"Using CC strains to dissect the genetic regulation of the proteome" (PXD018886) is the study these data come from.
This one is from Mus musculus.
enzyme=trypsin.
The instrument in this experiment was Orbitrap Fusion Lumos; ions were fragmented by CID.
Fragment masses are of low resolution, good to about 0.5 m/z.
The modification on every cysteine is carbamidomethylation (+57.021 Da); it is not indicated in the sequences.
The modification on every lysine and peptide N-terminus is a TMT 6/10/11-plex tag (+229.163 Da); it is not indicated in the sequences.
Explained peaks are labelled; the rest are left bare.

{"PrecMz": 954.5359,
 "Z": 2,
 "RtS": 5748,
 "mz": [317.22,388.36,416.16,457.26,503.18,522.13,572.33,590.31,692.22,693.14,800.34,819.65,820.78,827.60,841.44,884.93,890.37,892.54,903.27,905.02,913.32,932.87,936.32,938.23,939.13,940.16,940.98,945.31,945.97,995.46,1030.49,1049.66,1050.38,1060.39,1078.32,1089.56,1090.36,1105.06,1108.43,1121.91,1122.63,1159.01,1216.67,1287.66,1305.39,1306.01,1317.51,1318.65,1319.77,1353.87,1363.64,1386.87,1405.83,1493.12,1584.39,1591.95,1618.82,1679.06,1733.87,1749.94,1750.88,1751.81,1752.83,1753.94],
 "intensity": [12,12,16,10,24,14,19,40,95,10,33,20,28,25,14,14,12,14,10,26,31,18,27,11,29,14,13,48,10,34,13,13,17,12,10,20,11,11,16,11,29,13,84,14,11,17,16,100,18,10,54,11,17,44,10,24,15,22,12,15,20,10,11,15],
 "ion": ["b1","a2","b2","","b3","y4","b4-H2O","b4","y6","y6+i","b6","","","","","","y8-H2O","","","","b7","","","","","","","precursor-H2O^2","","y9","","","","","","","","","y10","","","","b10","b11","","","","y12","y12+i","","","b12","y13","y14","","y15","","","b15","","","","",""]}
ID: SVSSPLLSTDAVSFLR - 0.99
Mods: only the fixed ones
Calculated monoisotopic mass: 1907.0567 Da
Precursor error: +0.3 ppm
Share of listed intensity explained: 53%
Bond coverage: 10 of 15
Organism: Mus musculus
Observed mass: 1907.057 Da